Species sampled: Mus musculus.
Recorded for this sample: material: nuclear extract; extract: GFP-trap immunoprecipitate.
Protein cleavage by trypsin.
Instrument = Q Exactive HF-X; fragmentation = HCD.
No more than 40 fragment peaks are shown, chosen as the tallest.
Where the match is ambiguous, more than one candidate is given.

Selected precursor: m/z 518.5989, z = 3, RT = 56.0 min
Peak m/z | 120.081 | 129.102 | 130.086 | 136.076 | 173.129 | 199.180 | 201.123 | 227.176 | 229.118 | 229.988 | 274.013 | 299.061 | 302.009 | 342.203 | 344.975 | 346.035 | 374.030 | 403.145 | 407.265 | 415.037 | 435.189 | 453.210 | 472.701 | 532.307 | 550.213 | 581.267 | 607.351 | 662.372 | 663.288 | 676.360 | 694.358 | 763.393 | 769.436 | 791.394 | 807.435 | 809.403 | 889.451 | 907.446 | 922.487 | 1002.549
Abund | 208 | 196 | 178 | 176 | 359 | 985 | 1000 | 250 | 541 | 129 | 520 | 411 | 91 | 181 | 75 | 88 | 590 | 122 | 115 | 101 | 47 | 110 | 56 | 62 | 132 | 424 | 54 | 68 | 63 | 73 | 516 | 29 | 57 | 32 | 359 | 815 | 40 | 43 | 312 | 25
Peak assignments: b(2) = 201.123; a(2) = 173.129; immonium F = 120.081; y(1)-18 = 129.102; y(1)-17 = 130.086; y(8) = 676.360; y(6) = 532.307; y(11) = 907.446; b(8) = 791.394; y(9) = 763.393
ID: SLGFLESGSGSGGGTLK
Estimated probability: 90%
PTMs: none | Theoretical neutral mass: 1552.7733 Da | Explained intensity: 23% | Bond coverage: 5 of 16 | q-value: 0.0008 | Source protein: DNA (cytosine-5)-methyltransferase 3-like (Dnmt3l, Q9CWR8) | Species: Mus musculus | Measured neutral mass: 1552.775 Da | Residues the ladder does not order: S1-L2, G3-E6, S7-G8, G10-S11, G12-K17
Apparently also in the isolation window: ILDSAEFIK/2 at m/z 518.29, with b(2) = 227.176; b(3) = 342.203; y(3) = 407.265; y(7) = 809.403; y(8) = 922.487